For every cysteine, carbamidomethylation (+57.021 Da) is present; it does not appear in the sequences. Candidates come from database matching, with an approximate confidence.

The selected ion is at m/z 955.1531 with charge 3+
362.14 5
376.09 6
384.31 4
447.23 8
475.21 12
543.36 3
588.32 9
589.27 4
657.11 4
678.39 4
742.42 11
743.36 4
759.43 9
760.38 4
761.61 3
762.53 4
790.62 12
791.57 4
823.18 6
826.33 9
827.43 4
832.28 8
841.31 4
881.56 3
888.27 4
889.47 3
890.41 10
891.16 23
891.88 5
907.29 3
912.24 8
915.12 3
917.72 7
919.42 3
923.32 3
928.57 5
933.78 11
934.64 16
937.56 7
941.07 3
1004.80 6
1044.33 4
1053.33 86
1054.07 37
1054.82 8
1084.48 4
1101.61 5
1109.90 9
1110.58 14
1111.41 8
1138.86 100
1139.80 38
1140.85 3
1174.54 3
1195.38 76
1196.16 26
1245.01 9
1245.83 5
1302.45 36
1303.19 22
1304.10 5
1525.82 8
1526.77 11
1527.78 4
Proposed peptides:
1) IM(ox)DVLGNPIDEAGPIGEEERWTIHR (prob. 99%)
Error: +14.1 ppm | Matched intensity: 54% | Backbone bonds with an ion: 11 of 24 | Order taken from the database: I1-M2, I9-D10, G13-E18, E19-R25
Assigned peaks:
b3	376.09
b4	475.21
b5	588.32
b5 isotope	589.27
b7-NH3	742.42
b7-NH3 isotope	743.36
b7	759.43
b7 isotope	760.38
y13++	790.62
y14++	826.33
y15++	890.41
b18++	933.78
y17++	1004.80
y18++	1053.33
b10	1084.48
y19++	1109.90
y20++	1138.86
y21++	1195.38
y22++	1245.01
y23++	1302.45

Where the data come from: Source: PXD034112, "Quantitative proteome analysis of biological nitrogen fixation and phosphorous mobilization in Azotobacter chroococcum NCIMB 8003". Recorded for this sample: organism: Azotobacter chroococcum; strain: NCIMB 8003; material: cells. Proteins were cut into peptides with trypsin. Spectra were recorded on Orbitrap Fusion using CID fragmentation. MS2 resolution: low (0.5 m/z tolerance).